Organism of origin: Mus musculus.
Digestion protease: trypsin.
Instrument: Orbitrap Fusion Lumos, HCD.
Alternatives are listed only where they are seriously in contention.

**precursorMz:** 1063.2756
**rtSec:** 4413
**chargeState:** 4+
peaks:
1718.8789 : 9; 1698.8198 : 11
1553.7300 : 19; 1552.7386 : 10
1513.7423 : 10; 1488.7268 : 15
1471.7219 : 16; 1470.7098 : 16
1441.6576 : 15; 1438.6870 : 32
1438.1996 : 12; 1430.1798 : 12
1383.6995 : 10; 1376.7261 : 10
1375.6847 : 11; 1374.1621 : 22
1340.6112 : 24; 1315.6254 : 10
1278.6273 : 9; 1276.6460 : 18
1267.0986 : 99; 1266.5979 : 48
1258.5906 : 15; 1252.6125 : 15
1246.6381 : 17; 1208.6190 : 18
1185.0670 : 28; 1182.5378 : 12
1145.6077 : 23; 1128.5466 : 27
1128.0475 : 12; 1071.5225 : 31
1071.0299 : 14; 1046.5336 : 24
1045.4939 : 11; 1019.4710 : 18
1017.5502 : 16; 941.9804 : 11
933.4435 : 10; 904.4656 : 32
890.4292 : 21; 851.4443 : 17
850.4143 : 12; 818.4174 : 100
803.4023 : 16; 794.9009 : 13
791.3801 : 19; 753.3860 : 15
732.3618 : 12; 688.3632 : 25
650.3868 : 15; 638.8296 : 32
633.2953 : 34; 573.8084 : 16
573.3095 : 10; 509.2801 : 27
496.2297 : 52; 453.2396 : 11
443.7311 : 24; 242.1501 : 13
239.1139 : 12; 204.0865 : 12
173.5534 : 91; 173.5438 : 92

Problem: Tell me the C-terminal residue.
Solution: R (arginine).

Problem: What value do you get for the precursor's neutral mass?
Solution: Taking the proton mass 1.00728 off the m/z and then multiplying by 4 gives 4249.073 Da.

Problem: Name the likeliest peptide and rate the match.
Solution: HTAWPPTLLQMVETLYNNGANSIWEHSLLDPASIMSGR, 99%

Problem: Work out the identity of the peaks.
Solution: 239.1139 [b(2)], 242.1501 [int(LQ)], 443.7311 [b(8)-H2O 2+], 496.2297 [b(4)], 509.2801 [b(9) 2+], 573.3095 [b(10) 2+], 633.2953 [y(6)-NH3], 638.8296 [b(11) 2+], 650.3868 [int(PPTLLQ)], 688.3632 [b(12) 2+], 791.3801 [b(7)], 794.9009 [b(14)-NH3 2+], 803.4023 [b(14) 2+], 818.4174 [y(8)], 851.4443 [b(15)-NH3 2+], 904.4656 [b(8)], 933.4435 [y(9)], 1017.5502 [b(9)], 1046.5336 [y(10)], 1071.0299 [y(20) 2+], 1071.5225 [y(20) 2+ 13C], 1128.0475 [y(21) 2+], 1128.5466 [y(21) 2+ 13C], 1145.6077 [b(10)], 1185.0670 [y(22) 2+], 1246.6381 [y(12)], 1266.5979 [y(23) 2+], 1267.0986 [y(23) 2+ 13C], 1276.6460 [b(11)], 1383.6995 [y(13)], 1438.1996 [y(26) 2+], 1698.8198 [y(15)], 1718.8789 [b(15)]

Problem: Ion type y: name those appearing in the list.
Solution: y8, y9, y10, y12, y13, y15, y20, y21, y22, y23 and y26.

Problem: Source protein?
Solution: ARF GTPase-activating protein GIT2 (Git2, Q9JLQ2), residues 53 to 90.

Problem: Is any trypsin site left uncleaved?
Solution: None were missed.